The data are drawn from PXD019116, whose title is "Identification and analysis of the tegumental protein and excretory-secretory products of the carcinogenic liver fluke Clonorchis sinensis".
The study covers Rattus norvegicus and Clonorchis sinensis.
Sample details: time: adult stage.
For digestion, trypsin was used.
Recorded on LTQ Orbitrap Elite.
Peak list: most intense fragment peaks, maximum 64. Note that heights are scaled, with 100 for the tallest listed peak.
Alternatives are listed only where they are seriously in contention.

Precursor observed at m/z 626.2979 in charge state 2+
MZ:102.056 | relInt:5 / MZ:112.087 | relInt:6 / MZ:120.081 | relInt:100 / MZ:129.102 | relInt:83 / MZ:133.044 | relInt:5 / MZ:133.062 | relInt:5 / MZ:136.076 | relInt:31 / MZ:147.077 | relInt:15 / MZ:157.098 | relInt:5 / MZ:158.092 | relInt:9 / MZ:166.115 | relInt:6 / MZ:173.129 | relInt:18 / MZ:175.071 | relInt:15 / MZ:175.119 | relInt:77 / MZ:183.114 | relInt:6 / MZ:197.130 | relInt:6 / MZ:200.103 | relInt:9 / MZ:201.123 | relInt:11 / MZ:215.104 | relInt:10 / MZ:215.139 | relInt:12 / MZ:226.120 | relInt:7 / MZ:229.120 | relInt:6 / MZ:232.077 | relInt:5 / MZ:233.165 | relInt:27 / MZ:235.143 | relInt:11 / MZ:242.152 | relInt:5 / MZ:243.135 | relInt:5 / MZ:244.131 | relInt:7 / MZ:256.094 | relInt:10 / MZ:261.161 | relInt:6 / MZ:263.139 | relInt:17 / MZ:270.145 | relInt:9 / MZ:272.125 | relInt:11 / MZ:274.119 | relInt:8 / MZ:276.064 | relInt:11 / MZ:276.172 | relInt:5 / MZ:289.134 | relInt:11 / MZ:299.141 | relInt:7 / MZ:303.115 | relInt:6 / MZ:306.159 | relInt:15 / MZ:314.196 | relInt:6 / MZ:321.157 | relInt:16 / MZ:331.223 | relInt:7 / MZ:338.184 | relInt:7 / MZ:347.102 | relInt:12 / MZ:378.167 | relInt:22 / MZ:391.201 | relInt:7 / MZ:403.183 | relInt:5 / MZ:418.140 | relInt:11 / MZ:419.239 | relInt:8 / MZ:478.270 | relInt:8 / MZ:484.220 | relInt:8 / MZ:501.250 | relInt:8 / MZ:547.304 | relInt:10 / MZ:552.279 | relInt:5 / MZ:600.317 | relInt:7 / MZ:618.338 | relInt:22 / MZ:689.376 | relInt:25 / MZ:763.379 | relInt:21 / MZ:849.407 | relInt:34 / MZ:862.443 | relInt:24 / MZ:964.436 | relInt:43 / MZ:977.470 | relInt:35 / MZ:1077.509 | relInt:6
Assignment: SSIDC(cam)AAQIMR
Confidence in the match: near certain
Mods: carbamidomethylation on C5
Molecular formula: C49H86N16O18S2
Matched intensity: 35%
Precursor neutral mass: 1250.581 Da
Matched peaks: {"y1 +R": 175.119, "y2 +M": 306.159, "y3 +I": 419.239, "y4 +Q": 547.304, "y5 +A": 618.338, "y6 +A": 689.376, "y7 +C(cam)": 849.407, "y8 +D": 964.436, "y9 +I": 1077.509, "b2 +SS": 175.071, "b4 +ID": 403.183, "y1-NH3": 158.092, "y2-NH3": 289.134, "b3-H2O": 270.145, "a2": 147.077, "int(C(cam)AA)": 303.115, "int(DC(cam)A)": 347.102, "int(DC(cam)AA)": 418.140, "imm(R-NH3)": 112.087, "imm(C(cam))": 133.044}